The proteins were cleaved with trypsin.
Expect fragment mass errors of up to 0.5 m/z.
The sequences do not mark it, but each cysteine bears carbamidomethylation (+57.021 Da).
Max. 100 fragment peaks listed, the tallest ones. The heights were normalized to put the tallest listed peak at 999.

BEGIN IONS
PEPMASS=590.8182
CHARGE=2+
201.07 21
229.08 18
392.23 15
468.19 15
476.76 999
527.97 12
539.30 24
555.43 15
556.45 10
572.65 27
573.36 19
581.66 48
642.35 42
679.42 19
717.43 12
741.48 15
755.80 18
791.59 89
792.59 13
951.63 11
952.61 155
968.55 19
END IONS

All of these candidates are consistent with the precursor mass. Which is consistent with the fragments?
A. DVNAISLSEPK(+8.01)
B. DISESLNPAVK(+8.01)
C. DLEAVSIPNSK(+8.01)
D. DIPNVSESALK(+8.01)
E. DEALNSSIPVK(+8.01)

D. b and y ions that find a matching peak: 2 for A, 3 for B, 4 for C, 8 for D and 1 for E.

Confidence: high, 99%
Interpreted peaks:
476.76 y9++
952.61 y9
581.66 prec-H2O++
642.35 y6
539.30 b5
201.07 a2